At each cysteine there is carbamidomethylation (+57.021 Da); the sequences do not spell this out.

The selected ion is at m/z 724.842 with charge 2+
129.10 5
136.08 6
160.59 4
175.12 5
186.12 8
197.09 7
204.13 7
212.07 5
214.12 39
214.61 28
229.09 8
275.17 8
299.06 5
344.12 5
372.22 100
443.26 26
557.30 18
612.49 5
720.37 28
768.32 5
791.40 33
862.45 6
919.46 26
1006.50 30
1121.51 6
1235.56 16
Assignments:
372.22: y4
214.12: b2
791.40: y8
1006.50: y11
720.37: y7
919.46: y10
443.26: y5
557.30: y6
1235.56: y13
229.09: NN internal
186.12: a2
275.17: y3
204.13: y2
197.09: b2-NH3
862.45: y9
1121.51: y12
136.08: Imm-Y
344.12: NND internal
129.10: y1-H2O
First choice: VNNDSGAAYNAPAGK
Conf.: near certain
Modified residues: none | Formula: C60H93N19O23 | Matched intensity: 87% | Order not fixed by the main ion series: V1-N2, G14-K15

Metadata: Protease: trypsin. Instrument for these spectra: Q Exactive HF.